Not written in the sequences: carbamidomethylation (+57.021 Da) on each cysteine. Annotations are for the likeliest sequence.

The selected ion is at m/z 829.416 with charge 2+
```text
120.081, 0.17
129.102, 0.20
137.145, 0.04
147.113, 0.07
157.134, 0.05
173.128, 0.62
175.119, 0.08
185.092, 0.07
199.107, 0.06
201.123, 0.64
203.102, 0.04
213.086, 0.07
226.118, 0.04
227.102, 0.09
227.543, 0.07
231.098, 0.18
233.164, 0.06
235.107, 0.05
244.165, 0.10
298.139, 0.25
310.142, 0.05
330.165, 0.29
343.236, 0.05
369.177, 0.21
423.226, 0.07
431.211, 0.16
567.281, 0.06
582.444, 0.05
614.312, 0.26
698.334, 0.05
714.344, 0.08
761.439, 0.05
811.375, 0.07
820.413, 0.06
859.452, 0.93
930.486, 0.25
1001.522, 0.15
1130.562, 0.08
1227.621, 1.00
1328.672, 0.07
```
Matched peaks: 147.113: y1, 859.452: y9, 930.486: y10, 1001.522: y11, 1130.562: y12, 1227.621: y13, 614.312: y13++, 1328.672: y14, 201.123: b2, 330.165: b3, 431.211: b4, 129.102: y1-H2O, 173.128: a2, 820.413: p-H2O++, 199.107: internal-TP, 203.102: internal-ET-CO, 213.086: internal-ET-H2O, 227.102: internal-PE, 231.098: internal-ET, 298.139: internal-PEA, 369.177: internal-PEAA
Rank 1: TVETPEAAPAVDSSGVK
Confidence: very strong
PTMs: none | Intensity explained: 82% | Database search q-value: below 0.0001 | Organism: Myxococcus xanthus | Order taken from the database: T1-V2, P9-V16

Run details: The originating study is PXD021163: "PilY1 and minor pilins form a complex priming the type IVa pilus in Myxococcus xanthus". Sample: Myxococcus xanthus DK 1622. The sample: strain: DK1622 derivative. The protease used was trypsin. Source instrument: Q Exactive.